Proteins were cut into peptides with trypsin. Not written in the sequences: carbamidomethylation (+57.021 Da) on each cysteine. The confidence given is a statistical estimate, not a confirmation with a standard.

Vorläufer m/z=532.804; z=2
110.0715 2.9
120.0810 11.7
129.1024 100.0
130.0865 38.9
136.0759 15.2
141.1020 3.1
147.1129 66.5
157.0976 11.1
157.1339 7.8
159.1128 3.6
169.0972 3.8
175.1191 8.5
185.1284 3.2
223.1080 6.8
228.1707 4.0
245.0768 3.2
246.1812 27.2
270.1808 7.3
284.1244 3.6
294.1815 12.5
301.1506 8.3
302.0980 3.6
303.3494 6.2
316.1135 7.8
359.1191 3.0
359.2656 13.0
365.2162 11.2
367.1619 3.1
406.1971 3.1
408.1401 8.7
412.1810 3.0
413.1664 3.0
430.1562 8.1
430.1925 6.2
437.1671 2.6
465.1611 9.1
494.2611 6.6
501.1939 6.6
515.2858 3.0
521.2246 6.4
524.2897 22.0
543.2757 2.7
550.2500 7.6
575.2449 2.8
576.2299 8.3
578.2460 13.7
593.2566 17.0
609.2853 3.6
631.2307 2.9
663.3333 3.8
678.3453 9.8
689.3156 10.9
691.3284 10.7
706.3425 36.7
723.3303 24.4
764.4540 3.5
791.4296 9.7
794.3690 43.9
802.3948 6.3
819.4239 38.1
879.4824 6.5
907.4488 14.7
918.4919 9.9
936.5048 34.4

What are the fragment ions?
147.1129	y1
246.1812	y2
359.2656	y3
764.4540	y6
879.4824	y7
936.5048	y8
301.1506	b3
430.1925	b4
593.2566	b5
706.3425	b6
819.4239	b7
918.4919	b8
129.1024	y1-H2O
130.0865	y1-NH3
228.1707	y2-H2O
169.0972	b2-NH3
284.1244	b3-NH3
412.1810	b4-H2O
413.1664	b4-NH3
575.2449	b5-H2O
576.2299	b5-NH3
689.3156	b6-NH3
802.3948	b7-NH3
678.3453	a6
791.4296	a7
524.2897	parent-NH3++
245.0768	internal DE
302.0980	internal GDE
406.1971	internal EYL
408.1401	internal DEY
465.1611	internal GDEY
521.2246	internal DEYL
136.0759	imm(Y)

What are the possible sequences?
KGDEYLLVK
Certainty: 99%
Alternative assignments: none close
Another precursor seems to contribute: GVIANDEAFK, charge 2, m/z 532.27; its peaks: b2 157.0976, b3 270.1808, y2 294.1815, y3 365.2162, y4 494.2611, y5 609.2853, y6 723.3303, y7 794.3690, y8 907.4488